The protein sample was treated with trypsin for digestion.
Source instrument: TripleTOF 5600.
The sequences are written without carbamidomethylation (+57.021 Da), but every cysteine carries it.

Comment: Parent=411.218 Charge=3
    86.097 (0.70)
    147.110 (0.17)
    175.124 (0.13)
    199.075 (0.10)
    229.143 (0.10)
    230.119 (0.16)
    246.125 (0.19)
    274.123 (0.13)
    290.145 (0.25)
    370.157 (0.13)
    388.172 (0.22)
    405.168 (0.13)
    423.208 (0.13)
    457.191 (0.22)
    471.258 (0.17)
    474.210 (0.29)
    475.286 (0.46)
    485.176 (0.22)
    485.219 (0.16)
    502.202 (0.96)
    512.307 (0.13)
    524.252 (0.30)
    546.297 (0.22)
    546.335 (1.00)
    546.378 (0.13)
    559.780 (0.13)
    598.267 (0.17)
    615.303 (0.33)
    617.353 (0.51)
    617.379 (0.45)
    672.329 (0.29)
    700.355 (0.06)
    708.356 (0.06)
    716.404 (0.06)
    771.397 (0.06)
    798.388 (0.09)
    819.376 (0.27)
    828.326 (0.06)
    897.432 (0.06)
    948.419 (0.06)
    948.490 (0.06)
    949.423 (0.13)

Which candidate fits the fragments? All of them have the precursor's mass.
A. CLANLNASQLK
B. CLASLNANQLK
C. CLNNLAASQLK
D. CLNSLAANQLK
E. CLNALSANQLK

Choice C (CLNNLAASQLK).

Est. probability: 0.99
Peak identities:
imm L/I	86.097
y1	147.110
y4-H2O^2	229.143
a2	246.125
b2	274.123
b3-H2O	370.157
b3	388.172
y9-NH3^2	471.258
a4	474.210
y4	475.286
b4-NH3	485.176
b4	502.202
y5	546.335
b5-NH3	598.267
b5	615.303
y6	617.353